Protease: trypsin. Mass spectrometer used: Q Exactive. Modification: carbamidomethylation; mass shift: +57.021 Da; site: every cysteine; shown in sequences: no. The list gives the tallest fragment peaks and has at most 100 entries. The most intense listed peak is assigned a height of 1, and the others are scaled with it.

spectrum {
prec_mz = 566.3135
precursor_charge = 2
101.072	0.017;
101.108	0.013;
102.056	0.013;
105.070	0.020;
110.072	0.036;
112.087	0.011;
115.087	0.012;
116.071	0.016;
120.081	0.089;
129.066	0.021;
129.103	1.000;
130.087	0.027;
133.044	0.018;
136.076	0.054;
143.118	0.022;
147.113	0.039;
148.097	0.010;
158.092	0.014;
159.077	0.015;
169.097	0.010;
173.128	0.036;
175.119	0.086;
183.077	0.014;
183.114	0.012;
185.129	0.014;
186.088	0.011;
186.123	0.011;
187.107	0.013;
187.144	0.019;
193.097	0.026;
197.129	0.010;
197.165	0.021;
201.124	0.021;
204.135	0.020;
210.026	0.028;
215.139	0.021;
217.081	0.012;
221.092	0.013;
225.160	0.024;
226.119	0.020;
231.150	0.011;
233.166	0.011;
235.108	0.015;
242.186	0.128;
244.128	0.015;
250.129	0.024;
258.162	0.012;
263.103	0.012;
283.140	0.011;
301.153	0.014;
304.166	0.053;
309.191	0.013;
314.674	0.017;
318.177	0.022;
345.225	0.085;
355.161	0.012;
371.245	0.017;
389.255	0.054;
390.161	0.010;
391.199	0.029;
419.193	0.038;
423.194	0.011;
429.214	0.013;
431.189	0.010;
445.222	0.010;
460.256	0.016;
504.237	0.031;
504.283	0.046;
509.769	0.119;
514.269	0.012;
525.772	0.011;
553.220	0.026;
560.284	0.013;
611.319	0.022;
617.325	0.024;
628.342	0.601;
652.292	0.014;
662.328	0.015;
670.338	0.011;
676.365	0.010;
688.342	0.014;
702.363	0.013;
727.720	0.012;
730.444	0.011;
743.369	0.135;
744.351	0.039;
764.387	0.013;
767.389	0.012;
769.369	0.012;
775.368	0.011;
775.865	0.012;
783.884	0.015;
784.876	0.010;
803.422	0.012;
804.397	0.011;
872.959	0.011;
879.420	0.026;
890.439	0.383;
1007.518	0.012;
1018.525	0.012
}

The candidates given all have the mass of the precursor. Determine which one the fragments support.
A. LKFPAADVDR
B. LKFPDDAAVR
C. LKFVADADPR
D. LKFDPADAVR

Best fit: D
b and y ions that find a matching peak: 8 for A, 8 for B, 7 for C and 12 for D.

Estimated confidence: 0.99
Assignments:
175.119,y1
345.225,y3
460.256,y4
628.342,y6
314.674,y6++
743.369,y7
890.439,y8
1018.525,y9
509.769,y9++
242.186,b2
389.255,b3
504.283,b4
158.092,y1-NH3
514.269,y5-NH3
611.319,y6-NH3
225.160,b2-NH3
371.245,b3-H2O
169.097,int PA
235.108,int FD-CO
263.103,int FD
355.161,int PADA
391.199,int KFD
101.108,imm K
112.087,imm R-NH3
120.081,imm F